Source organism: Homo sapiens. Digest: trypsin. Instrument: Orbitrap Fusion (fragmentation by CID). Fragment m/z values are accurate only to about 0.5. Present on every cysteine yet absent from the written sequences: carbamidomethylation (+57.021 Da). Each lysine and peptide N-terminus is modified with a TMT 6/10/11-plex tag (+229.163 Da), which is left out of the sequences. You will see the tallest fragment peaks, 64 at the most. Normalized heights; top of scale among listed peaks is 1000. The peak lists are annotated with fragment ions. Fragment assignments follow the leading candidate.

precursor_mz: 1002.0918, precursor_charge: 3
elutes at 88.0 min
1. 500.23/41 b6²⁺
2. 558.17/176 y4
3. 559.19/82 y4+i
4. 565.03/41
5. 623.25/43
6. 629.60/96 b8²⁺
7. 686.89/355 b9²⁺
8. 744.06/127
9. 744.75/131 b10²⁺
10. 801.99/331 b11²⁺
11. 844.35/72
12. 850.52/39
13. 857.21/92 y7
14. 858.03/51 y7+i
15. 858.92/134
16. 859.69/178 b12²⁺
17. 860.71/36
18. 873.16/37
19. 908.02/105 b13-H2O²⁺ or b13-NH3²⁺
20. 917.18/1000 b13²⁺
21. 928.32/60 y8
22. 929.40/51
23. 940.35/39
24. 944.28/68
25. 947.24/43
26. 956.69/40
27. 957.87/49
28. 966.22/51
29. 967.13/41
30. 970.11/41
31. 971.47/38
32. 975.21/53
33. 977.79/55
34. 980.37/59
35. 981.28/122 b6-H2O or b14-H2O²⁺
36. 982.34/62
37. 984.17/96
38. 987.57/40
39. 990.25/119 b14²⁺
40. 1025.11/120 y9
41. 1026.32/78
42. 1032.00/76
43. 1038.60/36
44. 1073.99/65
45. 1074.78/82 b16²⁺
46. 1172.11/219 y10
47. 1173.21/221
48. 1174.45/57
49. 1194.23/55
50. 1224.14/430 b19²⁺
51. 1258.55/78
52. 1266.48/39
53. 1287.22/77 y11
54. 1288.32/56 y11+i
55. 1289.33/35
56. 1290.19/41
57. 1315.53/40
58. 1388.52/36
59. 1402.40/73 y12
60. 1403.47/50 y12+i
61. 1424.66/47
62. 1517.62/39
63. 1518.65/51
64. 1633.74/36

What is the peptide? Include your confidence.
SYSRFEEEDDDDDFPAPSDGYYR (99%)

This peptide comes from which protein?
Synaptic vesicle glycoprotein 2A (SV2A, Q7L0J3), residues 45 to 67.

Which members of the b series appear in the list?
b6, b8, b9, b10, b11, b12, b13, b14, b16 and b19.

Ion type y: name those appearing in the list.
y4, y7, y8, y9, y10, y11 and y12.